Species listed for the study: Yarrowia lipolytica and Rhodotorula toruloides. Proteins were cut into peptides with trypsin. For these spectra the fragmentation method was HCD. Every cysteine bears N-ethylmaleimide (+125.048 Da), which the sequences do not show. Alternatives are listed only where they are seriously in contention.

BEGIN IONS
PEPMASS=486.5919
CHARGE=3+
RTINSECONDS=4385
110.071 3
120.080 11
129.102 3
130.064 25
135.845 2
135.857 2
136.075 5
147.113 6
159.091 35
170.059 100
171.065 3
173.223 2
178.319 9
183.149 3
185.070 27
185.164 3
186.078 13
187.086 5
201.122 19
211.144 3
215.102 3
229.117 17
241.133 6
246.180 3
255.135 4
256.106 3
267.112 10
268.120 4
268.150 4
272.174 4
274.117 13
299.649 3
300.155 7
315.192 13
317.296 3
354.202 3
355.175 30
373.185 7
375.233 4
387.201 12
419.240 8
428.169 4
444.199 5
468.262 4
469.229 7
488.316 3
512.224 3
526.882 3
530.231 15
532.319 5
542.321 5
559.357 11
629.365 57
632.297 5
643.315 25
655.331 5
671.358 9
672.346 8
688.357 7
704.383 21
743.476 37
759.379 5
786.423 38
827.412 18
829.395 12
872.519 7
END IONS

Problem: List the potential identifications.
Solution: SRGNDLWPLFPR - 0.99

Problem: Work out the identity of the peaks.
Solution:
y2 272.174
y3 419.240
y4 532.319
y5(2+) 315.192
b5 530.231
b6 643.315
b7 829.395
b5-H2O 512.224
immonium F 120.080
immonium W 159.091

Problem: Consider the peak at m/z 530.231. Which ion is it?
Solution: Ion: b5. m/z: 530.231. Corresponds to the first 5 residues (SRGND), charge 1+.

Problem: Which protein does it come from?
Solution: Uncharacterized protein conserved in bacteria (DUF2237)-domain containing protein (AAT19DRAFT_13185, A0A2T0ADU2, Rhodotorula toruloides), residues 108 to 119; the same sequence is also encoded elsewhere (other genes: 2).

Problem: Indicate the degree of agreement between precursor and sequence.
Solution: The calculated m/z is 486.5931, so the error is -2.5 ppm.

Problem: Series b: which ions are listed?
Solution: b5, b6 and b7.